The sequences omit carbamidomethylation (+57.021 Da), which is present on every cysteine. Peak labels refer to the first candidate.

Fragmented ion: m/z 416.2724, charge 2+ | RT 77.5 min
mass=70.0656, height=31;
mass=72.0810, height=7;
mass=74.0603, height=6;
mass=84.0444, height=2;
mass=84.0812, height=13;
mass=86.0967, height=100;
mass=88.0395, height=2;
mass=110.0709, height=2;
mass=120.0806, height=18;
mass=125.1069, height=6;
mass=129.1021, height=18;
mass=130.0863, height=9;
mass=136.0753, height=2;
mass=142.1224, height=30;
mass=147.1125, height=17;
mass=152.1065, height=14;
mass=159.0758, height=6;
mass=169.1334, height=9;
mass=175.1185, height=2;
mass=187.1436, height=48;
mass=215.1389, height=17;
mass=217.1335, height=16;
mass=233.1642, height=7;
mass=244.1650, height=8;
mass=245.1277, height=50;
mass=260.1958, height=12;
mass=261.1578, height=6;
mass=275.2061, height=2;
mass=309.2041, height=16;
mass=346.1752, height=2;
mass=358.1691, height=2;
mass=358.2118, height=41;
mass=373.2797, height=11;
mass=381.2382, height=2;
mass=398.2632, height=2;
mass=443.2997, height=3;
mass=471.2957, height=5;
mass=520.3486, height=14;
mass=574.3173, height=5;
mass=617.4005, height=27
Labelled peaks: 147.1125 is y1, 260.1958 is y2, 373.2797 is y3, 520.3486 is y4, 617.4005 is y5, 309.2041 is y5(2+), 215.1389 is b2, 129.1021 is y1-H2O, 130.0863 is y1-NH3, 187.1436 is a2, 217.1335 is int(PF-CO), 233.1642 is int(FI-CO), 245.1277 is int(PF), 261.1578 is int(FI), 346.1752 is int(TPF), 358.2118 is int(PFI), 471.2957 is int(PFII), 70.0656 is immonium P, 74.0603 is immonium T, 84.0812 is immonium K-NH3, 86.0967 is immonium L/I, 120.0806 is immonium F
Likeliest peptide: LTPFIIK - confident
Modified residues: none
Molecular formula: C42H70N8O9
Theoretical neutral mass: 830.5266 Da
Error: +4.4 ppm
Explained intensity: 82%
Bond coverage: 5 of 6
Neutral mass: 830.530 Da
Residues the ladder does not order: L1-T2

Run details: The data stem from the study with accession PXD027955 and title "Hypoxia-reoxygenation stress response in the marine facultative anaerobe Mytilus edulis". Source organism: Mytilus edulis. Sample details: material: digestive gland mitochondria; extract: phosphoprotein enrichment; treatment: hypoxia-reoxygenation (10 min anoxia, 15 min reoxygenation). Proteins were subjected to digestion with trypsin. The measurements were made on Q Exactive.